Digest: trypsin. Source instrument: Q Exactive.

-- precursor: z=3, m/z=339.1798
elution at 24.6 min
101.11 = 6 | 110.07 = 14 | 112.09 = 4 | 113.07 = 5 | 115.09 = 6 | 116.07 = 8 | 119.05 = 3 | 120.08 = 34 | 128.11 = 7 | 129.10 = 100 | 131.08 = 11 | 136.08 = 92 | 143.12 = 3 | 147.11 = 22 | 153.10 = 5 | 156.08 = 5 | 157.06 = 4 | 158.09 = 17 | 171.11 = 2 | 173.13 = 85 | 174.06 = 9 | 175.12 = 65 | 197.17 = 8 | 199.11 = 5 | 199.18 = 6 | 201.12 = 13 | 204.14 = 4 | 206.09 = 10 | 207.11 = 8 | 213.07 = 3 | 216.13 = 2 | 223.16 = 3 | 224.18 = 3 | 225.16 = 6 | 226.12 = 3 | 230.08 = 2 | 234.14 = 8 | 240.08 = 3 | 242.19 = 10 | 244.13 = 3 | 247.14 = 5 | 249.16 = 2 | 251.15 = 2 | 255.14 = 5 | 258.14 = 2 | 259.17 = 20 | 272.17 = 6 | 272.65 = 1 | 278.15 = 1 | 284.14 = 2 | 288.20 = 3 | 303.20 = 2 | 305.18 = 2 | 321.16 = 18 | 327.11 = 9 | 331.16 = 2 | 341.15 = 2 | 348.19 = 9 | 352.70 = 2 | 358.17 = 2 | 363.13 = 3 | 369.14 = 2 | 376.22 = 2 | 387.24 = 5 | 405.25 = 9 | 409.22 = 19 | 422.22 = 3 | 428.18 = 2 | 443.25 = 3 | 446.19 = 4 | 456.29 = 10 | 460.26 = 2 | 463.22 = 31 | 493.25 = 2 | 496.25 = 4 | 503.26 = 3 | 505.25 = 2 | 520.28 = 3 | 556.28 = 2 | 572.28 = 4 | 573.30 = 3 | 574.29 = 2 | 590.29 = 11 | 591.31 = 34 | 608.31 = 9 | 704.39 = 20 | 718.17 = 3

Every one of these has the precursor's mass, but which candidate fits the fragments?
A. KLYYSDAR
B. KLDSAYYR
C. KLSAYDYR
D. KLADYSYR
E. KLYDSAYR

Which one? E, KLYDSAYR. Series b and y, matched ions: 3 for A, 4 for B, 2 for C, 3 for D and 6 for E.

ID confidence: 95%
Ions assigned: y1 (175.12), y3 (409.22), y4 (496.25), b2 (242.19), b3 (405.25), b4 (520.28), y1-NH3 (158.09), y2-NH3 (321.16), b2-H2O (224.18), b2-NH3 (225.16), b3-H2O (387.24), b6-NH3^2 (331.16), a1 (101.11), R-NH3 immonium (112.09), Y immonium (136.08)